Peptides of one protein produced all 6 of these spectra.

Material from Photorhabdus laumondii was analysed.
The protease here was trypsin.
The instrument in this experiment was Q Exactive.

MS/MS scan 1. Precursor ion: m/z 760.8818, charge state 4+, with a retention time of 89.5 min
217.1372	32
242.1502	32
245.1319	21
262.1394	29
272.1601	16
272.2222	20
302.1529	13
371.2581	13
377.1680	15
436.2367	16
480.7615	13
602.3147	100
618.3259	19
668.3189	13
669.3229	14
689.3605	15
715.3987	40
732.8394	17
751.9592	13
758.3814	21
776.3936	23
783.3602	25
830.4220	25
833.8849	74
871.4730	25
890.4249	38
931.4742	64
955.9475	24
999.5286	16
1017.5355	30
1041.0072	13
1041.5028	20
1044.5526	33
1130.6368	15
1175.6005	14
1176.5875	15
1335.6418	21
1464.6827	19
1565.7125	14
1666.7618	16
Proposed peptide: SALQFAASIAGLMITTEC[Carbamidomethyl]MITDLPKDDK
Match probability: 99%
Fragment matches:
- y2, 262.1394
- y3, 377.1680
- y5, 602.3147
- y6, 715.3987
- y7, 830.4220
- y8, 931.4742
- y9, 1044.5526
- y10, 1175.6005
- y11, 1335.6418
- y11++, 668.3189
- y12, 1464.6827
- y12++, 732.8394
- y13, 1565.7125
- y13++, 783.3602
- y14, 1666.7618
- y14++, 833.8849
- y15++, 890.4249
- y16++, 955.9475
- y18++, 1041.0072
- y21++, 1176.5875
- b3, 272.1601
- b6, 618.3259
- b7, 689.3605
- b8, 776.3936
- b11, 1017.5355
- b12, 1130.6368
- b8-H2O, 758.3814
- b9-H2O, 871.4730
- b11-H2O, 999.5286
- int LM-CO, 217.1372
- int LQ, 242.1502
- int LM, 245.1319
- int GLM, 302.1529
- y18++ isotope, 1041.5028

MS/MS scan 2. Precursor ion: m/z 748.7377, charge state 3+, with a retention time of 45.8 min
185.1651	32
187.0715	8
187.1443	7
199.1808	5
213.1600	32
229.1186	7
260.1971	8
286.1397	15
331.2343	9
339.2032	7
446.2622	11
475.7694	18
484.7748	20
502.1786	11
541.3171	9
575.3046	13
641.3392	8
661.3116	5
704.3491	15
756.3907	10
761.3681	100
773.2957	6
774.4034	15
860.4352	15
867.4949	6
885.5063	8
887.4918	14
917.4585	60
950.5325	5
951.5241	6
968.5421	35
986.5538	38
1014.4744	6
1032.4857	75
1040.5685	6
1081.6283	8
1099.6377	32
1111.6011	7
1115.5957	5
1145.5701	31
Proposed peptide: IVINKDTTTIIDGVGEEDAIK
Match probability: 99%
Fragment matches:
- y2, 260.1971
- y3, 331.2343
- y4, 446.2622
- y5, 575.3046
- y6, 704.3491
- y7, 761.3681
- y8, 860.4352
- y9, 917.4585
- y10, 1032.4857
- y11, 1145.5701
- b2, 213.1600
- b8, 885.5063
- b9, 986.5538
- b10, 1099.6377
- y10-H2O, 1014.4744
- b8-H2O, 867.4949
- b9-H2O, 968.5421
- b9-H2O++, 484.7748
- b10-H2O, 1081.6283
- b10-H2O++, 541.3171
- a2, 185.1651
- int GE, 187.0715
- int ID, 229.1186
- int IDG, 286.1397

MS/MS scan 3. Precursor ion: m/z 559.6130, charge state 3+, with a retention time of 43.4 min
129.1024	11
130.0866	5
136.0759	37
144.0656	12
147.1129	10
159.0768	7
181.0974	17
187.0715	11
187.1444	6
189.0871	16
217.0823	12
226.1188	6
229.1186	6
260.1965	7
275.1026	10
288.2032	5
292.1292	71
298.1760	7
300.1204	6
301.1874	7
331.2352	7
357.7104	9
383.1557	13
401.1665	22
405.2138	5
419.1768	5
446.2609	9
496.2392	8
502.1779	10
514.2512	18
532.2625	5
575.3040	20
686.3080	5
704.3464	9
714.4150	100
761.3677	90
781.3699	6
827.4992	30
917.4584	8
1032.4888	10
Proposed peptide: DTTTIIDGVGEEDAIK
Match probability: 99%
Fragment matches:
- y1, 147.1129
- y2, 260.1965
- y3, 331.2352
- y4, 446.2609
- y5, 575.3040
- y6, 704.3464
- y7, 761.3677
- y9, 917.4584
- y10, 1032.4888
- b2, 217.0823
- b4, 419.1768
- b5, 532.2625
- y1-H2O, 129.1024
- y1-NH3, 130.0866
- b3-H2O, 300.1204
- b4-H2O, 401.1665
- b5-H2O, 514.2512
- a2, 189.0871

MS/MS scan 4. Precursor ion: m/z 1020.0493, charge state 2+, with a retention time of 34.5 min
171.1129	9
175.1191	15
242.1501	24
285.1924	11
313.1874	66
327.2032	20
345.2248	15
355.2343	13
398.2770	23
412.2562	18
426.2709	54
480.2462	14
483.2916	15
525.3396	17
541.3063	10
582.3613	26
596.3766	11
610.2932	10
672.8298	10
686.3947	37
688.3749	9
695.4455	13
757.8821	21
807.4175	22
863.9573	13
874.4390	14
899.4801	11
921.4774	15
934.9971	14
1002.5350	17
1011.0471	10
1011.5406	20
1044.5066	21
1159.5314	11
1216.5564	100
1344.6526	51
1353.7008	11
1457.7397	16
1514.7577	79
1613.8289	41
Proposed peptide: VAAAIVGLKGDNEDQNVGIR
Match probability: 99%
Fragment matches:
- y1, 175.1191
- y3, 345.2248
- y6, 686.3947
- y9, 1044.5066
- y10, 1159.5314
- y11, 1216.5564
- y12, 1344.6526
- y12++, 672.8298
- y13, 1457.7397
- y14, 1514.7577
- y14++, 757.8821
- y15, 1613.8289
- y15++, 807.4175
- y16++, 863.9573
- y17++, 899.4801
- y18++, 934.9971
- b2, 171.1129
- b3, 242.1501
- b4, 313.1874
- b5, 426.2709
- b6, 525.3396
- b7, 582.3613
- b8, 695.4455
- b14, 1353.7008
- y5-NH3, 541.3063
- a4, 285.1924
- a5, 398.2770
- parent-H2O++, 1011.0471
- parent-NH3++, 1011.5406
- int AAAI, 327.2032
- int AAIV, 355.2343

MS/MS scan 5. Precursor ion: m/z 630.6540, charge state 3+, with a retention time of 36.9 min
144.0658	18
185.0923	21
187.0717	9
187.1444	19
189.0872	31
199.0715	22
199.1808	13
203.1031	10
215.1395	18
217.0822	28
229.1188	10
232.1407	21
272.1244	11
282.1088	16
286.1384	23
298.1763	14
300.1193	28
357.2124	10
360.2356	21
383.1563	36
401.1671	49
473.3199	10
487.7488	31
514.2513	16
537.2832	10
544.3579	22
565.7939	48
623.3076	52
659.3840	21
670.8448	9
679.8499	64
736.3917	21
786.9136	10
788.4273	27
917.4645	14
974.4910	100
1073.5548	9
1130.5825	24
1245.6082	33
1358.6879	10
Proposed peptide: DTTTIIDGVGEEDAIKGR
Match probability: 99%
Fragment matches:
- y2, 232.1407
- y3, 360.2356
- y4, 473.3199
- y5, 544.3579
- y6, 659.3840
- y7, 788.4273
- y8, 917.4645
- y9, 974.4910
- y9++, 487.7488
- y10, 1073.5548
- y10++, 537.2832
- y11, 1130.5825
- y11++, 565.7939
- y12, 1245.6082
- y12++, 623.3076
- y13, 1358.6879
- y13++, 679.8499
- y14++, 736.3917
- y15++, 786.9136
- b2, 217.0822
- y13-H2O++, 670.8448
- b2-H2O, 199.0715
- b3-H2O, 300.1193
- b4-H2O, 401.1671
- b5-H2O, 514.2513
- a2, 189.0872
- int TT-H2O, 185.0923
- int GE, 187.0717
- int TI-CO, 187.1444
- int TT, 203.1031
- int TI, 215.1395
- int ID, 229.1188
- int DGV, 272.1244
- int IDG, 286.1384

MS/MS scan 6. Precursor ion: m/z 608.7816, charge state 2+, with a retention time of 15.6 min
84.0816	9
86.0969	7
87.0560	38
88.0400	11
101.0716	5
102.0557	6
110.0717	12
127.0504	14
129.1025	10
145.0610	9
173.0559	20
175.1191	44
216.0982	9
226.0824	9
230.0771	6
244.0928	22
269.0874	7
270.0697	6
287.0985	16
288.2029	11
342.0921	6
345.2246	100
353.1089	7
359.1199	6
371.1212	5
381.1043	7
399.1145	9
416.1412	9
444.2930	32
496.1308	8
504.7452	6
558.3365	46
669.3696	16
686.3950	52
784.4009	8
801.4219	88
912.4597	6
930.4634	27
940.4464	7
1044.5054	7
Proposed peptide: GDNEDQNVGIR
Match probability: 99%
Fragment matches:
- y1, 175.1191
- y2, 288.2029
- y3, 345.2246
- y4, 444.2930
- y5, 558.3365
- y6, 686.3950
- y7, 801.4219
- y8, 930.4634
- y9, 1044.5054
- b2, 173.0559
- b3, 287.0985
- b4, 416.1412
- y6-NH3, 669.3696
- y7-NH3, 784.4009
- y8-H2O, 912.4597
- b3-H2O, 269.0874
- b3-NH3, 270.0697
- b4-NH3, 399.1145
- a2, 145.0610
- int NE-CO, 216.0982
- int NE-H2O, 226.0824
- int DN, 230.0771
- int NE, 244.0928
- int DNE, 359.1199
- imm. L/I, 86.0969
- imm. N, 87.0560
- imm. D, 88.0400
- imm. Q, 101.0716
- imm. E, 102.0557

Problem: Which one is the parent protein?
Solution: Chaperonin GroEL (groEL, Q7MAZ7).

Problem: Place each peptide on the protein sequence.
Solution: IVINKDTTTIIDGVGEEDAIK (323-343), DTTTIIDGVGEEDAIK (328-343), DTTTIIDGVGEEDAIKGR (328-345), VAAAIVGLKGDNEDQNVGIR (422-441), GDNEDQNVGIR (431-441), SALQFAASIAGLMITTECMITDLPKDDK (502-529).

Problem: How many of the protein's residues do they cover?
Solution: Coverage = 71/548 residues = 13%.